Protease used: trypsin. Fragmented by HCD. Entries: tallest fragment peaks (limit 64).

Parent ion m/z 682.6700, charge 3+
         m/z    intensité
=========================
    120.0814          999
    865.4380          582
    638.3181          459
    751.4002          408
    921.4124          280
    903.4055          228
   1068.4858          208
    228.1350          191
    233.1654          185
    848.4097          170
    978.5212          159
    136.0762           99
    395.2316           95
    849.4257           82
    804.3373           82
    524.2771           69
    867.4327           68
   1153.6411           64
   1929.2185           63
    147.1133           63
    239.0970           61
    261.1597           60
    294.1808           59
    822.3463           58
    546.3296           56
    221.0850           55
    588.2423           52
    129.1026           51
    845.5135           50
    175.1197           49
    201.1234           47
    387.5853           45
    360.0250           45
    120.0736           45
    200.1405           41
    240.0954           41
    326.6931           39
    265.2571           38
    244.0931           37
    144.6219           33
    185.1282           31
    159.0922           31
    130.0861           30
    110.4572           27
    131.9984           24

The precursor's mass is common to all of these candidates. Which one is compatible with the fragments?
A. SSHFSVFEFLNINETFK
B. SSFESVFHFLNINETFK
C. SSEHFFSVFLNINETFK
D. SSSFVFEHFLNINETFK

(C)
Matches (b and y ions) = 10 for A, 10 for B, 12 for C and 10 for D.

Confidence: secure
Peak annotations:
m/z 120.0814: imm(F)
m/z 865.4380: y7
m/z 638.3181: y5
m/z 751.4002: y6
m/z 921.4124: b8
m/z 903.4055: b8-H2O
m/z 1068.4858: b9
m/z 228.1350: internal LN
m/z 233.1654: internal FL-CO
m/z 848.4097: y7-NH3
m/z 978.5212: y8
m/z 395.2316: y3
m/z 804.3373: b7-H2O
m/z 524.2771: y4
m/z 147.1133: y1
m/z 261.1597: internal FL
m/z 294.1808: y2
m/z 822.3463: b7
m/z 588.2423: b5
m/z 129.1026: y1-H2O
m/z 200.1405: internal LN-CO
m/z 244.0931: internal NE
m/z 130.0861: y1-NH3